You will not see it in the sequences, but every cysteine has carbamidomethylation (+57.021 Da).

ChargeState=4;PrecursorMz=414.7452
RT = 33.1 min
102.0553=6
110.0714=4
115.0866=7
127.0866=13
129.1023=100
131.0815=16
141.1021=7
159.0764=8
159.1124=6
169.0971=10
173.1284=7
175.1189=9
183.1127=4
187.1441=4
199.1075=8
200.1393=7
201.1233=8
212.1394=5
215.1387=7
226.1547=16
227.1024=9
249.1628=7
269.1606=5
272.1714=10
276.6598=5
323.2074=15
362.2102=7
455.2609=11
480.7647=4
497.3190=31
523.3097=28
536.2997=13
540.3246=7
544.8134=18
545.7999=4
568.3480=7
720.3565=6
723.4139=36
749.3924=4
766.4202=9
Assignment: (+43.01)-LSAKPAPPKPEPKPR [85%]
Modifications: carbamylation on the N-terminus
Chemical formula: C75H126N22O20
Calculated mass: 1654.9519 Da
Precursor mass error: -0.1 ppm
Share of listed intensity explained: 67%
Cleavages seen: 5 of 14
Organism: Homo sapiens
Residues whose order the peaks leave open: L1-A6, P7-K9, P10-E11, P12-K13
Explained peaks:
129.1023  a1
723.4139  y6
497.3190  y4
523.3097  y9^2
226.1547  int(KP)
131.0815  int(SA-CO)
323.2074  int(PPK)
169.0971  int(PA)
272.1714  y2
175.1189  y1
227.1024  int(PE)
159.0764  int(SA)
199.1075  int(PE-CO)
200.1393  int(AK)
141.1021  int(PA-CO)
362.2102  y6^2
249.1628  y4^2
102.0553  Imm-E

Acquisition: The analysed material came from Homo sapiens. Digestion was done with trypsin. The method of fragmentation was HCD.